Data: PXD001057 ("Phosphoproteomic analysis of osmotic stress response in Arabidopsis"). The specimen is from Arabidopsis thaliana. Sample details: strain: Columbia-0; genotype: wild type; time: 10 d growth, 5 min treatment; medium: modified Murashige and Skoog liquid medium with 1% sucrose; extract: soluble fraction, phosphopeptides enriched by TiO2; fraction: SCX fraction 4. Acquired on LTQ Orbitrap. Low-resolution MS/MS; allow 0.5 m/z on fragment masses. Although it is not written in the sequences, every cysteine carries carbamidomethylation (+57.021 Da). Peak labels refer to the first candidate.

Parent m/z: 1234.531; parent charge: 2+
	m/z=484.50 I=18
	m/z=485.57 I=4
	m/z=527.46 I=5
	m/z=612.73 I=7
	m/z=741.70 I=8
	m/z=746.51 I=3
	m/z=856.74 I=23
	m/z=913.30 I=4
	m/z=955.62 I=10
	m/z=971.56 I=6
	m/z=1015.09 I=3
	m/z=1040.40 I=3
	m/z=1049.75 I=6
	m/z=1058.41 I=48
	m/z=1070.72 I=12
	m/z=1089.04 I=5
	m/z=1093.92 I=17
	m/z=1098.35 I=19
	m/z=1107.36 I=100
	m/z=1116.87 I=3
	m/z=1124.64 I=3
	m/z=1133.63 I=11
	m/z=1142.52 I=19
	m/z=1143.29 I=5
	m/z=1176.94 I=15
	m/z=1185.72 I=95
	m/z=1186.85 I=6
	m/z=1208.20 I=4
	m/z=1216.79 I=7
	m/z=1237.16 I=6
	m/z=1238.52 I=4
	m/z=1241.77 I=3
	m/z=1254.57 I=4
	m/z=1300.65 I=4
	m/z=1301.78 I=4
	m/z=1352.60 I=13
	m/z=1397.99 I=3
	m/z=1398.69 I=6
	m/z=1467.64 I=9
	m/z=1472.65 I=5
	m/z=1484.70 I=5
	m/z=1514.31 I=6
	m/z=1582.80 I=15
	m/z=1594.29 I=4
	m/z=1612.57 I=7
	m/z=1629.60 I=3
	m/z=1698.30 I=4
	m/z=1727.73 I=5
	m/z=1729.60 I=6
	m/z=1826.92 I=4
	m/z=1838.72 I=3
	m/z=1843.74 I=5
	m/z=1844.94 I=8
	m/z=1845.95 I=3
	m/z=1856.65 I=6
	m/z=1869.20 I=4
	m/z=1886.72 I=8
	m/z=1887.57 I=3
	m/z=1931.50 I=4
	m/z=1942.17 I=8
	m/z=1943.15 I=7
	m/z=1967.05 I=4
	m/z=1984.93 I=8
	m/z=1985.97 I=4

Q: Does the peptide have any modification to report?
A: Yes, namely phosphorylation on S12.

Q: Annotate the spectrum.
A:
484.50 → y_4
612.73 → y_5
741.70 → y_6
856.74 → y_7
955.62 → y_8
1070.72 → y_9
1352.60 → y_11
1467.64 → y_12
1582.80 → y_13
1844.94 → y_15
971.56 → y_16²⁺
1015.09 → y_17²⁺
1107.36 → y_19²⁺
1142.52 → y_20²⁺
527.46 → b_6
1398.69 → b_13
1612.57 → b_15
1727.73 → b_16
1856.65 → b_17
1984.93 → b_18
1254.57 → y_11-H3PO4
1484.70 → y_13-H3PO4
1826.92 → y_15-H2O
1093.92 → y_20-H3PO4²⁺
1133.63 → y_20-H2O²⁺
1300.65 → b_13-H3PO4
1838.72 → b_17-H2O
1886.72 → b_18-H3PO4
1967.05 → b_18-H2O
1058.41 → y_19-H3PO4²⁺ or y_18²⁺
485.57 → y_4+i
1301.78 → b_13-H3PO4+i
1845.95 → y_15+i
1887.57 → b_18-H3PO4+i
1985.97 → b_18+i

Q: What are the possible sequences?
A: LAAPSSPFDDDS[+79.9663]DDVDEQPLVR
Est. probability: 0.99

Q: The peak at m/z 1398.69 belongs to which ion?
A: The peak at m/z 1398.69 is the ion b_13, which here means the first 13 residues (LAAPSSPFDDDSD), charge 1+.

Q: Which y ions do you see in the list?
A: y4, y5, y6, y7, y8, y9, y11, y12, y13, y15, y16, y17, y19 and y20.